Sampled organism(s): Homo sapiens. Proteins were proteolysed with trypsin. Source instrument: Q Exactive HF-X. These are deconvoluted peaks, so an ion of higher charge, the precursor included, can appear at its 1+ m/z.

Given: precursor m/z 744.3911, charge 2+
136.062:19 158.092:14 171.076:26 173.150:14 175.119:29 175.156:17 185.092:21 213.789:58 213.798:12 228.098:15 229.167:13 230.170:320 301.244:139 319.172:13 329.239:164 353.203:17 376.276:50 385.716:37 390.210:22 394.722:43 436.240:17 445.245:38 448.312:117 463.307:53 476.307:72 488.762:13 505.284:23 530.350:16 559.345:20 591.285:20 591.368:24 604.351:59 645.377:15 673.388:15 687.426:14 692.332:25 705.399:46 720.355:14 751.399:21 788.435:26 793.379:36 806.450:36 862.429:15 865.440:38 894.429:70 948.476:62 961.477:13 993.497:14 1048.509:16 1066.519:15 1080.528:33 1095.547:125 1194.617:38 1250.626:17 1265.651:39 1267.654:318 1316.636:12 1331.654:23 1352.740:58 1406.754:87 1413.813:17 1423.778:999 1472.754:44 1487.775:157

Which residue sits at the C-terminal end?
K, that is, lysine.

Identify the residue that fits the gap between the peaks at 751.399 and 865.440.
Subtraction gives 114.041, which matches the residue mass of asparagine (N) (114.043).

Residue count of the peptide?
Number of residues: 8.

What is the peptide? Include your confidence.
{"(tmt)-VFM(ox)NC(cam)QSK(tmt)": "high, 99%"}

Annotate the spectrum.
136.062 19 unassigned
158.092 14 unassigned
171.076 26 unassigned
173.150 14 unassigned
175.119 29 unassigned
175.156 17 unassigned
185.092 21 unassigned
213.789 58 unassigned
213.798 12 unassigned
228.098 15 unassigned
229.167 13 unassigned
230.170 320 intact tag
301.244 139 a1+
319.172 13 unassigned
329.239 164 b1+
353.203 17 unassigned
376.276 50 y1+
385.716 37 unassigned
390.210 22 unassigned
394.722 43 unassigned
436.240 17 unassigned
445.245 38 unassigned
448.312 117 a2+
463.307 53 y2+
476.307 72 b2+
488.762 13 unassigned
505.284 23 unassigned
530.350 16 unassigned
559.345 20 b3-CH4SO+
591.285 20 unassigned
591.368 24 y3+
604.351 59 unassigned
645.377 15 unassigned
673.388 15 b4-CH4SO+
687.426 14 unassigned
692.332 25 unassigned
705.399 46 unassigned
720.355 14 b4-NH3+
751.399 21 y4+
788.435 26 unassigned
793.379 36 unassigned
806.450 36 unassigned
862.429 15 unassigned
865.440 38 y5+
894.429 70 unassigned
948.476 62 y6-CH4SO+
961.477 13 b6-CH4SO+
993.497 14 unassigned
1048.509 16 b7-CH4SO+
1066.519 15 unassigned
1080.528 33 unassigned
1095.547 125 y7-CH4SO+
1194.617 38 unassigned
1250.626 17 unassigned
1265.651 39 unassigned
1267.654 318 unassigned
1316.636 12 unassigned
1331.654 23 unassigned
1352.740 58 unassigned
1406.754 87 unassigned
1413.813 17 unassigned
1423.778 999 unassigned
1472.754 44 unassigned
1487.775 157 prec+

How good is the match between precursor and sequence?
The calculated m/z is 744.3912, so the error is -0.1 ppm.

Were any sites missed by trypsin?
Zero.